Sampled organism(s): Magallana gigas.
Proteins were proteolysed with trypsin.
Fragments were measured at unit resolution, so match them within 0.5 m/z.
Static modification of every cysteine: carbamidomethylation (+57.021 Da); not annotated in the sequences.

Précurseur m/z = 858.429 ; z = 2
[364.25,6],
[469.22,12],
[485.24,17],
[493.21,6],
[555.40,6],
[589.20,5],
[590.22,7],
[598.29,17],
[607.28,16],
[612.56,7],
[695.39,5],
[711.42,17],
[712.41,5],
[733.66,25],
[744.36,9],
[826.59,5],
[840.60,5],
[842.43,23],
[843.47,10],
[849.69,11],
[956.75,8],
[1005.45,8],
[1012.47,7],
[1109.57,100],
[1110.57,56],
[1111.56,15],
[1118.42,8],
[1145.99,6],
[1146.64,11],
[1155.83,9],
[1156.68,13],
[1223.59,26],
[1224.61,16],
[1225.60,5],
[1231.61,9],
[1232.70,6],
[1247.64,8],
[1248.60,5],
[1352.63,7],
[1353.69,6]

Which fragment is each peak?
485.24 = y3 +YM[Oxidation]R | 598.29 = y4 +L | 711.42 = y5 +L | 842.43 = y6 +M | 1012.47 = y8 +GL | 1109.57 = y9 +P | 555.40 = y9++ | 1223.59 = y10 +N | 612.56 = y10++ | 1352.63 = y11 +E | 733.66 = y12++ +L | 364.25 = b3 +SYL | 493.21 = b4 +E | 607.28 = b5 +N | 1005.45 = b9 | 1118.42 = b10 +L | 1231.61 = b11 +L | 589.20 = b5-H2O | 590.22 = b5-NH3 | 744.36 = b7-NH3 | 849.69 = precursor-H2O++ | 712.41 = y5 M+1 | 843.47 = y6 M+1 | 1110.57 = y9 M+1 | 1224.61 = y10 M+1 | 1232.70 = b11 M+1 | 1353.69 = y11 M+1

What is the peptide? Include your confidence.
SYLENPGLMLLYM[Oxidation]R 0.99

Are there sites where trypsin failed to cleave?
No missed sites.

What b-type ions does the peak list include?
b3, b4, b5, b9, b10 and b11.

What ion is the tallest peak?
Assignment for m/z 1109.57: y9, i.e. the last 9 residues (PGLMLLYMR), charge 1+.